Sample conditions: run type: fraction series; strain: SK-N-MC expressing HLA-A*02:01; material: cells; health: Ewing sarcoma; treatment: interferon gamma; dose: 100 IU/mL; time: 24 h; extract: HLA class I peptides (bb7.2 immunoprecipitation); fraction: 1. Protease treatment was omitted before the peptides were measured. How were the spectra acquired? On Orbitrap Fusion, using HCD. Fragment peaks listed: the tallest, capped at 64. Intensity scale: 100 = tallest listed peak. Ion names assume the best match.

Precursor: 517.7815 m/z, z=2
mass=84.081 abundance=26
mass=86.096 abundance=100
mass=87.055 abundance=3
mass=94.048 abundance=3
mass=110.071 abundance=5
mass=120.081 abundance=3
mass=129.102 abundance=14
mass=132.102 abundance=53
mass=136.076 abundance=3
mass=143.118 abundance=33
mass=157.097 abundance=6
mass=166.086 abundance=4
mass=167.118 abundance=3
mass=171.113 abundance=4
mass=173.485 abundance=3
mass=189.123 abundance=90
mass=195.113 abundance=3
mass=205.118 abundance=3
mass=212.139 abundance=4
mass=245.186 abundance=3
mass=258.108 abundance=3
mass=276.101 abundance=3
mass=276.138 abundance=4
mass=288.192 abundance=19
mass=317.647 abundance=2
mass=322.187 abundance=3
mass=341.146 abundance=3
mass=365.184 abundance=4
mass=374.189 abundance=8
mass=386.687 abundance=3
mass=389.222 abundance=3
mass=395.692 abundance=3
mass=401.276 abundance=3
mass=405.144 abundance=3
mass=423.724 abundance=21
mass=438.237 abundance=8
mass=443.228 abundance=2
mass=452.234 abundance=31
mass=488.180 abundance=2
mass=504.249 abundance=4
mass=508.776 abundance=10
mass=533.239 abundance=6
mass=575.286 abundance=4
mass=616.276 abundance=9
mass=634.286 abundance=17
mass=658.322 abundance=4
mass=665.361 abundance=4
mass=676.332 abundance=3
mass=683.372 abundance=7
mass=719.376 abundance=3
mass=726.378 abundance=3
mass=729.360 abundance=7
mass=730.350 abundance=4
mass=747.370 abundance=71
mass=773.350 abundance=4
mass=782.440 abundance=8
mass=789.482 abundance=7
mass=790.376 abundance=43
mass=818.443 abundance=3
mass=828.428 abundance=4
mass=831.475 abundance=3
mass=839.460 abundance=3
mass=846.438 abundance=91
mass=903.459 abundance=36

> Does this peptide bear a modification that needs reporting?
Yes, this peptide carries oxidation on M2.

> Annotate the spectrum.
y1 = 132.102, y2 = 189.123, y3 = 288.192, y4 = 401.276, b2 = 276.138, b4 = 533.239, b5 = 634.286, b5 2+ = 317.647, b6 = 747.370, b6 2+ = 374.189, b7 = 846.438, b7 2+ = 423.724, b8 = 903.459, b8 2+ = 452.234, y2-H2O = 171.113, b2-CH4SO = 212.139, b5-H2O = 616.276, b6-CH4SO = 683.372, b6-H2O = 729.360, b6-NH3 = 730.350, b6-H2O 2+ = 365.184, b7-CH4SO = 782.440, b7-H2O = 828.428, b8-CH4SO = 839.460, b8-H2O 2+ = 443.228, a6 = 719.376, a7 = 818.443, precursor-H2O 2+ = 508.776, internal-VG-CO = 129.102, internal-VG = 157.097, internal-QE = 258.108, internal-M[Oxidation]Q = 276.101, internal-M[Oxidation]QE = 405.144, K-NH3 immonium = 84.081, L/I immonium = 86.096

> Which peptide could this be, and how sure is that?
  KM[Oxidation]QETLVGL, 0.99

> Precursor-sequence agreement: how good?
Calculated m/z: 517.7812; error: +0.6 ppm.

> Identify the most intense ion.
mz=86.096; ion=L/I immonium; description=the immonium ion of leucine or isoleucine

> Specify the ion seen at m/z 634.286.
That peak, m/z 634.286, is b5: the first 5 residues (KMQET), charge 1+.